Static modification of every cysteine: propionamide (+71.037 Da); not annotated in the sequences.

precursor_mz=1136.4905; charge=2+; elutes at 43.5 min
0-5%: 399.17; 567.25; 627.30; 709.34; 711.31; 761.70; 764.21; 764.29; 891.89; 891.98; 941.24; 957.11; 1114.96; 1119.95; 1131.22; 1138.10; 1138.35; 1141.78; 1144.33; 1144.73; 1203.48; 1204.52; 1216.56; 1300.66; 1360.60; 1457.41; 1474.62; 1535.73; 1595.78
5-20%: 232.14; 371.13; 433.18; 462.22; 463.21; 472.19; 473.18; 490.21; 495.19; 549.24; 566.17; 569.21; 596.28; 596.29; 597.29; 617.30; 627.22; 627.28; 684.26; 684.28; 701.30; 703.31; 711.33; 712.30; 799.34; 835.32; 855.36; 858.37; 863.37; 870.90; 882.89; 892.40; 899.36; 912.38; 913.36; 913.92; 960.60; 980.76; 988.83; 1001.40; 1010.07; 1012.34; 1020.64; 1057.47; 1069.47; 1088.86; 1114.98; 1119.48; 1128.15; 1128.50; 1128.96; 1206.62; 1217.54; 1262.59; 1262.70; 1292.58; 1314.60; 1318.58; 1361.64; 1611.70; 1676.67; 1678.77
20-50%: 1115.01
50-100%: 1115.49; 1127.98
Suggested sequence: GGGGNFGPGPGSNFR(cit)GGSDGYGSGR, 0.25; GGGGNFGPGPGSN(deam)FRGGSDGYGSGR, 0.15
Too few site-determining ions to place the modification firmly.
Precursor neutral mass: 2270.966 Da
Peak assignments, taking the likeliest candidate: 232.14 y2; 596.28 y6; 711.31 y7; 912.38 y10; 1069.47 y11; 1216.56 y12; 863.37 y18^2; 891.89 y19^2; 490.21 b6; 701.30 b9; 855.36 b11; 1360.60 b15; 1474.62 b17; 1676.67 b19; 1611.70 y17-NH3; 882.89 y19-H2O^2; 472.19 b6-H2O; 473.18 b6-NH3; 684.28 b9-NH3; 858.37 b20-H2O^2; 1127.98 p-NH3^2

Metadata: The biological source of the sample is Homo sapiens. The sample: material: cerebral cortex; clinical group: chronic traumatic encephalopathy; extract: sarkosyl-insoluble fraction. Digestion protease: trypsin. Run on timsTOF Pro.